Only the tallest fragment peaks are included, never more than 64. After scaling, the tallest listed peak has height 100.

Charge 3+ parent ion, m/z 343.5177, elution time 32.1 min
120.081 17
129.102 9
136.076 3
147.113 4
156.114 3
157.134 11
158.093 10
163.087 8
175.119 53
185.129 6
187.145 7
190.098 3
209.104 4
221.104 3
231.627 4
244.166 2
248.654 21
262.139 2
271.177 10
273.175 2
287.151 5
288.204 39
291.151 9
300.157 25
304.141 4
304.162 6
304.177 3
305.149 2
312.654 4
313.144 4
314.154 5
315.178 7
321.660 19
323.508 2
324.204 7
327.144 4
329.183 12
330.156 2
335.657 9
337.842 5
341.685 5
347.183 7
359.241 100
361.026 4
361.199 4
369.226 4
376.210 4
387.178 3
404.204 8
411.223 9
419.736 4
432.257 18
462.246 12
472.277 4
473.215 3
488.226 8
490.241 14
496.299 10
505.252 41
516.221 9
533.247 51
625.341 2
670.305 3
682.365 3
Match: [+43.0058]-FRGEHALR [0.99]
Formula: C44H69N17O12 | Monoisotopic mass: 1027.5312 Da | Matched intensity: 67% | Order not fixed by the main ion series: none
Labelled peaks:
120.081 17 immonium F
129.102 9 none
136.076 3 none
147.113 4 none
156.114 3 none
157.134 11 internal-AL-CO
158.093 10 y(1)-NH3
163.087 8 a(1)
175.119 53 y(1)
185.129 6 internal-AL
187.145 7 none
190.098 3 none
209.104 4 internal-HA
221.104 3 none
231.627 4 none
244.166 2 none
248.654 21 y(4)^2+
262.139 2 none
271.177 10 y(2)-NH3
273.175 2 none
287.151 5 none
288.204 39 y(2)
291.151 9 none
300.157 25 none
304.141 4 none
304.162 6 none
304.177 3 none
305.149 2 none
312.654 4 none
313.144 4 none
314.154 5 none
315.178 7 none
321.660 19 none
323.508 2 none
324.204 7 none
327.144 4 b(5)-NH3^2+
329.183 12 none
330.156 2 b(2)-NH3
335.657 9 b(5)^2+
337.842 5 precursor-NH3^3+
341.685 5 y(6)^2+
347.183 7 b(2)
359.241 100 y(3)
361.026 4 none
361.199 4 none
369.226 4 none
376.210 4 a(3)
387.178 3 b(3)-NH3
404.204 8 b(3)
411.223 9 y(7)-NH3^2+
419.736 4 y(7)^2+
432.257 18 none
462.246 12 none
472.277 4 none
473.215 3 none
488.226 8 none
490.241 14 none
496.299 10 y(4)
505.252 41 a(4)
516.221 9 b(4)-NH3
533.247 51 b(4)
625.341 2 y(5)
670.305 3 b(5)
682.365 3 y(6)

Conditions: The sample was obtained from Homo sapiens. The proteins were cleaved with trypsin. Fragmentation | HCD.